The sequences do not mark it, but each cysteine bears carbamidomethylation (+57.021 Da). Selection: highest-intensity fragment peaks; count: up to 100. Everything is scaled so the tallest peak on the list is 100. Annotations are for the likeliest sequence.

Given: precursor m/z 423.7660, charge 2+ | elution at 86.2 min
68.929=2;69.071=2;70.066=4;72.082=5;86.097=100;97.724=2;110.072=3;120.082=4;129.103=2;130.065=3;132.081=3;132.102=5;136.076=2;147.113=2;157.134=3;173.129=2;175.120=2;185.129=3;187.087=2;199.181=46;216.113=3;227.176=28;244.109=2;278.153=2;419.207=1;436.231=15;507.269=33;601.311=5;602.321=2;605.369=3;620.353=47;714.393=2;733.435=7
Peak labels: immonium L/I at 86.097; immonium F at 120.082; internal IA-28 at 157.134; y1 at 175.120; internal IA at 185.129; a2 at 199.181; b2 at 227.176; y4-17 at 419.207; y4 at 436.231; y5 at 507.269; y6 at 620.353; y7 at 733.435
Likeliest peptide: ILIAGFGR, 99%
PTMs: none
Chemical formula: C40H67N11O9
Theoretical neutral mass: 845.5123 Da
Precursor error: +6.0 ppm
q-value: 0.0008
Precursor neutral mass: 845.517 Da

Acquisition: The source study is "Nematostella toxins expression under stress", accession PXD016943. Material from Nematostella vectensis was analysed. Recorded for this sample: material: whole polyps (3 females pooled); strain: North Carolina population; treatment: control (20 °C, normal conditions). Protease for the digest: trypsin. Run on Q Exactive, fragmented with HCD.